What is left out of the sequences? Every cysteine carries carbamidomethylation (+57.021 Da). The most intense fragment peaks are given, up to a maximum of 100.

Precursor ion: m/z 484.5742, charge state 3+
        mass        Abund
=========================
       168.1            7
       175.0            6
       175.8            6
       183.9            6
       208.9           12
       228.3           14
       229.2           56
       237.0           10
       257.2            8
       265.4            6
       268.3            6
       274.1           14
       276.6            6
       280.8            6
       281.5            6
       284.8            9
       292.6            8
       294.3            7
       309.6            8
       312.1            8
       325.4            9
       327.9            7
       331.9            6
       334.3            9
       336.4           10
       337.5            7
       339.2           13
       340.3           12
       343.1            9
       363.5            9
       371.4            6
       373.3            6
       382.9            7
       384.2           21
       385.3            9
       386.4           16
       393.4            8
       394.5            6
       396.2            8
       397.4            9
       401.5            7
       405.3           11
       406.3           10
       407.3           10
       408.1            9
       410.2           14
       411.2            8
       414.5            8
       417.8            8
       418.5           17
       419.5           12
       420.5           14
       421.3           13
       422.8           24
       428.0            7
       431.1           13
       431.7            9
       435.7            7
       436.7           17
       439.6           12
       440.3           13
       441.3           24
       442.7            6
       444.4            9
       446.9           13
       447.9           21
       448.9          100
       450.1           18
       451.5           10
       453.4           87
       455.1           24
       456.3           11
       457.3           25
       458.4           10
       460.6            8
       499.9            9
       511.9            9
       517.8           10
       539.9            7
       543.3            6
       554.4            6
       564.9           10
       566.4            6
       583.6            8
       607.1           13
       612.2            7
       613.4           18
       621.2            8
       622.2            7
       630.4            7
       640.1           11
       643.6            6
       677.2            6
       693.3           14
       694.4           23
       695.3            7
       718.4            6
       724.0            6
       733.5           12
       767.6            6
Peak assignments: 229.2 = b2, 457.3 = b4, 441.3 = y3, 458.4 = b4 isotope, 583.6 = b11-H3PO4++
First choice: LDVEKGK(ac)QAAT(ph)K(ac) 80%; alternatively LDVEK(ac)GKQAAT(ph)K(ac) 10%
The fragments leave the site open.
Observed mass: 1450.701 Da

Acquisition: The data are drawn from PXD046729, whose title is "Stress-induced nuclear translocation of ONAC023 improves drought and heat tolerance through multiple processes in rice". The analysed material came from Oryza sativa. Seedlings crosslinked with EGS and formaldehyde, proteins extracted and immunoprecipitated with anti-FLAG magnetic beads, eluted, briefly run on SDS-PAGE, in-gel trypsin digestion; LC-MS/MS on Orbitrap Velos Pro. The sample: strain: Zhonghua 11 (japonica); material: seedlings; extract: anti-FLAG immunoprecipitation, in-gel trypsin digest. Instrument: LTQ Orbitrap Velos. Low-resolution MS/MS; allow 0.5 m/z on fragment masses.